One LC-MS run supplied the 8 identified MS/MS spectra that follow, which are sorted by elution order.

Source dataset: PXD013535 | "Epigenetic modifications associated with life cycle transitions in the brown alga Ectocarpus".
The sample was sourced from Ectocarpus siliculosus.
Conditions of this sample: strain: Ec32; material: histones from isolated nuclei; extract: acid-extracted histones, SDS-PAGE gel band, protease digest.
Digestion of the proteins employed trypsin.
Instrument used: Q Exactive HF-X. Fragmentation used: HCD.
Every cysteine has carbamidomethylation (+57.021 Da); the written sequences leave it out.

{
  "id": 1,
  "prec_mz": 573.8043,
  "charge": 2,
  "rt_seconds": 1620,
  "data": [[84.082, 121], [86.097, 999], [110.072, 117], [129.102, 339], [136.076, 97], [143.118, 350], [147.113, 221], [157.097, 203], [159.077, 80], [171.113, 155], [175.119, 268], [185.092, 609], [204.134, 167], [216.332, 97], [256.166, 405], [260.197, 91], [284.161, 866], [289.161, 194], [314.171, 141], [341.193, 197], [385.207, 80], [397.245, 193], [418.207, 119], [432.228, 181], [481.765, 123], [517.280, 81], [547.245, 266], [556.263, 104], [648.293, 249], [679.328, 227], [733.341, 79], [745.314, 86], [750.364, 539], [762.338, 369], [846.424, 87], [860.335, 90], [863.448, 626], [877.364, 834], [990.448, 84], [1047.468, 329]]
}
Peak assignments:
86.097 imm(L/I)
284.161 b3+
863.448 y8+
185.092 b2+
750.364 y7+
256.166 a3+
143.118 int. AV-CO
129.102 y1-H2O+
679.328 y6+
147.113 y1+
157.097 a2+
341.193 y3+
397.245 b4+
432.228 y8++
204.134 y2+
171.113 int. AV
481.765 y9++
84.082 imm(K-NH3)
110.072 imm(H)
846.424 y8-NH3+
517.280 y10++
159.077 int. AS
733.341 y7-NH3+
Matches:
1. [Acetyl]-AAVLASNHHGK: near certain
PTMs: acetylation on the N-terminus
Formula: C49H79N17O15
Monoisotopic mass: 1145.5942 Da
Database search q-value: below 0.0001
Organism: Ectocarpus siliculosus
Observed mass: 1145.594 Da
Probably co-isolated: VGIDNTEENR/2 at m/z 573.77, with y1+ 175.119, y2+ 289.161, b4+ 385.207, y3+ 418.207, y4+ 547.245, y5+ 648.293, y6+ 762.338, y7+ 877.364, y8+ 990.448, y9+ 1047.468

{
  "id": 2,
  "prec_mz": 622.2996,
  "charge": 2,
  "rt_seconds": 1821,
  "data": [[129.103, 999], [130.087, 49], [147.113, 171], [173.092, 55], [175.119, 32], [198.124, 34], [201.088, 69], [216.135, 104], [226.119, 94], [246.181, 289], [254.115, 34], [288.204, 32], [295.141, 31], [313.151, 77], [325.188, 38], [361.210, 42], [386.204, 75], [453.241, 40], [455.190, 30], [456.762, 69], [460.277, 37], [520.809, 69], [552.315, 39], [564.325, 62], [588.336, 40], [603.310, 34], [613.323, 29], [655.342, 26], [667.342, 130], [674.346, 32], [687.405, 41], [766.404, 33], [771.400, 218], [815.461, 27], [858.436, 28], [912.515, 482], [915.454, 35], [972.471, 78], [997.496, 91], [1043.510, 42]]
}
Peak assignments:
771.400 y7+
972.471 y10+
313.151 int. GSPA
386.204 y7++
201.088 b2+
173.092 a2+
1043.510 y11+
915.454 y9+
603.310 y5+
254.115 b3-H2O+
674.346 y6+
175.119 y1+
288.204 y2+
455.190 b6-H2O+
858.436 y8+
Matches:
1. EAAGGSPAADEIR: near certain
PTMs: none
Formula: C50H82N16O21
Monoisotopic mass: 1242.5840 Da
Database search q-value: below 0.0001
Organism: Ectocarpus siliculosus
Observed mass: 1242.585 Da
Probably co-isolated: DSKPQVQVDVK/2 at m/z 621.84, with y1+ 147.113, y2+ 246.181, y3+ 361.210, y4+ 460.277, y5+ 588.336, b6+ 655.342, y6+ 687.405, y7+ 815.461, y8+ 912.515, b9+ 997.496

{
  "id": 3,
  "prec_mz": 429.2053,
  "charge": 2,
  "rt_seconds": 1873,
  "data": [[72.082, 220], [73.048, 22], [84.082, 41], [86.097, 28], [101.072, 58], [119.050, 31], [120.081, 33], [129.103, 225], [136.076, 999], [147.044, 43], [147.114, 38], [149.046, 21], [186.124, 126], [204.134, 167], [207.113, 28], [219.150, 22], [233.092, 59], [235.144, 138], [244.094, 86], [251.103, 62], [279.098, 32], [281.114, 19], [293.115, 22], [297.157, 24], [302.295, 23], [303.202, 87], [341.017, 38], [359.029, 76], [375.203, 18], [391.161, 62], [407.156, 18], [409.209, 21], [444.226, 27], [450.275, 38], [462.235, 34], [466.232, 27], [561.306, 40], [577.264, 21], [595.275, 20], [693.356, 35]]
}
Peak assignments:
136.076 imm(Y)
72.082 imm(V)
235.144 a2+
186.124 int. GK
84.082 imm(K-NH3)
462.235 int. EGKF
120.081 imm(F)
466.232 y4+
293.115 int. YE
409.209 y3+
577.264 y5-H2O+
595.275 y5+
281.114 y2+
Matches:
1. VYEGKFD: very likely
PTMs: none
Formula: C40H56N8O13
Monoisotopic mass: 856.3967 Da
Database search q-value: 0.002
Organism: Ectocarpus siliculosus
Observed mass: 856.396 Da

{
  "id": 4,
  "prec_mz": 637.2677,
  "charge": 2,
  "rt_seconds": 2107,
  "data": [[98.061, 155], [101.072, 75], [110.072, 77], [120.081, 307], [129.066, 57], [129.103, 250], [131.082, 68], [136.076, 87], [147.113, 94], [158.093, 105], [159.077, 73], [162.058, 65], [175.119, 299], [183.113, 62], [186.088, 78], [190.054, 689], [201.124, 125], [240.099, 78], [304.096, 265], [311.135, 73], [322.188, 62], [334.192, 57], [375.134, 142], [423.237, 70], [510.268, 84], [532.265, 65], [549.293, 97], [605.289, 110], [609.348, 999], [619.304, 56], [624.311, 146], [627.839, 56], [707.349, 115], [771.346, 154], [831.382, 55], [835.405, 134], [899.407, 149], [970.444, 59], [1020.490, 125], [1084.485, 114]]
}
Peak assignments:
190.054 b1+
120.081 imm(F)
175.119 y1+
304.096 b2+
771.346 y6+
899.407 y7+
624.311 y5+
375.134 b3+
835.405 y7-CH4SO+
1020.490 y9-CH4SO+
707.349 y6-CH4SO+
1084.485 y9+
158.093 y1-NH3+
510.268 y4+
186.088 int. NA
240.099 b2-CH4SO+
101.072 imm(Q)
311.135 b3-CH4SO+
423.237 y3+
162.058 a1+
322.188 y2+
970.444 y8+
Matches:
1. [Acetyl]-M[Oxidation]NAQM[Oxidation]NSTFR: near certain
PTMs: acetylation on the N-terminus, oxidation on M1 and oxidation on M5
Formula: C50H80N16O19S2
Monoisotopic mass: 1272.5227 Da
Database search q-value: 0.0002
Organism: Ectocarpus siliculosus
Observed mass: 1272.521 Da

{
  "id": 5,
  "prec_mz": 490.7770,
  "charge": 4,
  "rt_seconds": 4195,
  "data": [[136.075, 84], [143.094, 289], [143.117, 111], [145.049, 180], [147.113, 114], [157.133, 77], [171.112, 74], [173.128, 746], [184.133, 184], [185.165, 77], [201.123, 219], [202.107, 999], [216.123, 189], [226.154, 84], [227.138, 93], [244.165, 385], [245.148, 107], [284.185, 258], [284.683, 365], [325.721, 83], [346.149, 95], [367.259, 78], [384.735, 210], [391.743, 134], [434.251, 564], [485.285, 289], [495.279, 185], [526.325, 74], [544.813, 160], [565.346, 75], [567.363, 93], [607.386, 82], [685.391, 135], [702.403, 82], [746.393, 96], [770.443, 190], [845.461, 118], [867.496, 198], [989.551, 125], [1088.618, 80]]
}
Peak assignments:
173.128 a2+
244.165 y2+
201.123 b2+
495.279 y9++
544.813 y10++
989.551 y9+
147.113 y1+
227.138 y2-NH3+
226.154 y2-H2O+
702.403 y6+
1088.618 y10+
565.346 y5+
Matches:
1. SIVADTTAIVSSLHHALPK: very likely
PTMs: none
Formula: C87H146N24O27
Monoisotopic mass: 1959.0789 Da
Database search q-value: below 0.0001
Organism: Ectocarpus siliculosus
Observed mass: 1959.079 Da

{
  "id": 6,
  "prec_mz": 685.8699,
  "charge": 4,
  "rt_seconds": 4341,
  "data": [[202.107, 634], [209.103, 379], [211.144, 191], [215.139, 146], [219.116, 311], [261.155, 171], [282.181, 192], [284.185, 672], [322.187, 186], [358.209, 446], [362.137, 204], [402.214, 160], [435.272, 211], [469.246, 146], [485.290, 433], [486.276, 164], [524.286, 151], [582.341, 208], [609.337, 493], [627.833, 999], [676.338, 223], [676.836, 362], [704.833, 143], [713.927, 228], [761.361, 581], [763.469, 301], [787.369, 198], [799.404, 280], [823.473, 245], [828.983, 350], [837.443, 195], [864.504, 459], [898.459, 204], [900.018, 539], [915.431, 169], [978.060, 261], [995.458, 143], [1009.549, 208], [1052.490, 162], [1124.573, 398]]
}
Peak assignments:
358.209 y4+
209.103 b2+
435.272 b4+
582.341 b5+
787.369 y7+
282.181 int. PLA
322.187 b3+
261.155 y3+
915.431 y8+
1052.490 y9+
469.246 y5-NH3+
704.833 y13++
Matches:
1. HALLFKPLAVEIGAEVHQWDQPGGK: near certain
PTMs: none
Formula: C127H194N34O34
Monoisotopic mass: 2739.4497 Da
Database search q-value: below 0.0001
Organism: Ectocarpus siliculosus
Observed mass: 2739.450 Da
Probably co-isolated: M[Oxidation]VDWSLVYVSR/2 at m/z 685.84, with b3+ 362.137, y4+ 524.286, y7+ 823.473, y8+ 1009.549, y9+ 1124.573

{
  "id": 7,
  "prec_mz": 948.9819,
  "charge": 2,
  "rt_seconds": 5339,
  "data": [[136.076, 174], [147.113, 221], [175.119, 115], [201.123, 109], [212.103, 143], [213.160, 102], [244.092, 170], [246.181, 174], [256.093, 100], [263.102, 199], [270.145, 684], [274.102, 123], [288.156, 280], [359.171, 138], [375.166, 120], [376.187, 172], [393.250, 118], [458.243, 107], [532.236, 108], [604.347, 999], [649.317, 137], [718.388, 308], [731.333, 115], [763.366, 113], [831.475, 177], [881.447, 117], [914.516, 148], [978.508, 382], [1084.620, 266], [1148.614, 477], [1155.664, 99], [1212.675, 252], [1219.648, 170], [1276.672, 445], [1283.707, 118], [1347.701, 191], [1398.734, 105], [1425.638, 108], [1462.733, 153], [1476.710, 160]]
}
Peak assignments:
604.347 y5+
270.145 b3-H2O+
1148.614 y10+
1276.672 y12+
978.508 y8+
718.388 y6+
288.156 b3+
1084.620 y10-CH4SO+
1212.675 y12-CH4SO+
147.113 y1+
263.102 int. FD
1347.701 y13+
831.475 y7+
246.181 y2+
376.187 int. IFD
1219.648 y11+
244.092 int. DAG
1462.733 y14+
914.516 y8-CH4SO+
212.103 int. NP
359.171 int. PNF
1283.707 y13-CH4SO+
393.250 y3+
731.333 b8-H2O+
201.123 int. SI
532.236 b5-H2O+
458.243 int. PNFV
1398.734 y14-CH4SO+
Matches:
1. SSIFDAGAGIM[Oxidation]LNPNFVK: near certain
PTMs: oxidation on M11
Formula: C85H133N21O26S
Monoisotopic mass: 1895.9451 Da
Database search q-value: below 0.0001
Organism: Ectocarpus siliculosus
Observed mass: 1895.949 Da

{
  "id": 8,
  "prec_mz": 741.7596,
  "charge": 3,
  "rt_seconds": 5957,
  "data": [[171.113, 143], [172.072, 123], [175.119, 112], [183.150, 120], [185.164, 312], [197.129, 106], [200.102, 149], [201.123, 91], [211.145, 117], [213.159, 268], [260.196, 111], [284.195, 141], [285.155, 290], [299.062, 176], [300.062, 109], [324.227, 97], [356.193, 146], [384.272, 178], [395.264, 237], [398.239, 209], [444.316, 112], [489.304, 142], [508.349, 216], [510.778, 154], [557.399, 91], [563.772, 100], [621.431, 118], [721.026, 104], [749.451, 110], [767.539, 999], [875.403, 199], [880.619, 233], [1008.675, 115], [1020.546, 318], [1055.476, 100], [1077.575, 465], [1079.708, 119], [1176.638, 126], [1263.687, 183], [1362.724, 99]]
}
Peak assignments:
767.539 y7+
185.164 a2+
285.155 int. VAN
213.159 b2+
395.264 int. PLIA
880.619 y8+
508.349 int. PLIAL
398.239 b4+
875.403 b8+
384.272 y7++
200.102 int. AQ
171.113 int. VA
284.195 b3+
183.150 int. LP-CO
1079.708 y10+
621.431 int. PLIALL
211.145 int. LP
1008.675 y9+
444.316 y4+
260.196 y2+
324.227 int. LPL
557.399 y5+
Matches:
1. LVANPGCYPTAAQLPLIALLK: near certain
PTMs: only the fixed ones
Formula: C103H171N25O27S
Monoisotopic mass: 2222.2497 Da
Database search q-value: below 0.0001
Organism: Ectocarpus siliculosus
Observed mass: 2222.257 Da